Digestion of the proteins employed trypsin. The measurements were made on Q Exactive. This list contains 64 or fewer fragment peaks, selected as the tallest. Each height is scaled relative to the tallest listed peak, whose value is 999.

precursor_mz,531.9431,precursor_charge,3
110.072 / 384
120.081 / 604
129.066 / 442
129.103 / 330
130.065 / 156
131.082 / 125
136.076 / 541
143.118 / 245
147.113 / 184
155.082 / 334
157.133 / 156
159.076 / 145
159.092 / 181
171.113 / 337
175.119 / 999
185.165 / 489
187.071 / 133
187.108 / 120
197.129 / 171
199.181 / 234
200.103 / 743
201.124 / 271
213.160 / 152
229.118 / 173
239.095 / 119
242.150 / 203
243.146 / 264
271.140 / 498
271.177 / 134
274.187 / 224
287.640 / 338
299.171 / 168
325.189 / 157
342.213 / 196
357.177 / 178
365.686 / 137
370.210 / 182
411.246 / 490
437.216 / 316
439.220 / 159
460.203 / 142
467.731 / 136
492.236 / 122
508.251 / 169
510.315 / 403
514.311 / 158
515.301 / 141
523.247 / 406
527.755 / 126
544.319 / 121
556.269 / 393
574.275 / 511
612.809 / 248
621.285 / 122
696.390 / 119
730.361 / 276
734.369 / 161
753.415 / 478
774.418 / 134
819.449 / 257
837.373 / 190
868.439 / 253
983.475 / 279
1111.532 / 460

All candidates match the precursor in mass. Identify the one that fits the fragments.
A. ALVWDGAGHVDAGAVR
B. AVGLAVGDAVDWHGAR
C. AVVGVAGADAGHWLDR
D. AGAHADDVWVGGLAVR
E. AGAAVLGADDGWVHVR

E; AGAAVLGADDGWVHVR.

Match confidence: confident
Annotation:
110.07 → H immonium
129.07 → b2
143.12 → AV-CO internal
159.08 → AD-CO internal
159.09 → W immonium
171.11 → AV internal
175.12 → y1
185.17 → VL-CO internal
187.07 → AD internal
200.10 → b3
213.16 → VL internal
242.15 → AAV internal
243.15 → a4
271.14 → b4
274.19 → y2
299.17 → GAAV internal
342.21 → a5
357.18 → LGAD internal
370.21 → b5
411.25 → y3
492.24 → y8^2
510.32 → y4
527.76 → y9^2
556.27 → y10^2
612.81 → y11^2
696.39 → y5
753.42 → y6
868.44 → y7
983.48 → y8
1111.53 → y10